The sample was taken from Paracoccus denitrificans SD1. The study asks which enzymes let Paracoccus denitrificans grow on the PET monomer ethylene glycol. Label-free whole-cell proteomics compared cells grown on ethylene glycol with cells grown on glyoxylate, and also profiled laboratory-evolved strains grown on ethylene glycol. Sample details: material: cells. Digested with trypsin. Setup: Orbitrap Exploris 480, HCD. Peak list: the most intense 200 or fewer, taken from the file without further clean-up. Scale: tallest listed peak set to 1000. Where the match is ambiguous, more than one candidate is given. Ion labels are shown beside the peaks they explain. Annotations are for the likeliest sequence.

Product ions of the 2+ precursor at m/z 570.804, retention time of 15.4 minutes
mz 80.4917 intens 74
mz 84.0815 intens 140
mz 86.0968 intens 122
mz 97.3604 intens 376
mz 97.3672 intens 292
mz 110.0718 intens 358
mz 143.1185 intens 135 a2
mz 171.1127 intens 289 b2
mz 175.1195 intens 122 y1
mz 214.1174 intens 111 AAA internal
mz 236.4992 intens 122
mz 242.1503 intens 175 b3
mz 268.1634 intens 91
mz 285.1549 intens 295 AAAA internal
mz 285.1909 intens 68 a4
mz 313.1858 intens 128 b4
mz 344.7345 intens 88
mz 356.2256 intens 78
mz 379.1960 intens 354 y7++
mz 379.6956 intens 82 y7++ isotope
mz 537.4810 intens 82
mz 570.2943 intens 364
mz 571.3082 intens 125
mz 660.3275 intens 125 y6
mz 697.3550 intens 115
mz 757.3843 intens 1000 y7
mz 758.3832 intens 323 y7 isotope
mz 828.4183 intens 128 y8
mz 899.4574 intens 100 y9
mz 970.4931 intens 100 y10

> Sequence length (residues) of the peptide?
Residues: 12.

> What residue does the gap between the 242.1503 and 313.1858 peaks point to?
The difference is 71.0355, which corresponds to alanine (A), residue mass 71.0371.

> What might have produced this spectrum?
VAAAAPPTTGER
Reliability: 99%

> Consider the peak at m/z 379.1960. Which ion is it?
The peak at m/z 379.1960 comes from y7++, that is, the last 7 residues (PPTTGER), charge 2+.

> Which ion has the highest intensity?
The signal at m/z 757.3843 corresponds to y7, namely the last 7 residues (PPTTGER), charge 1+.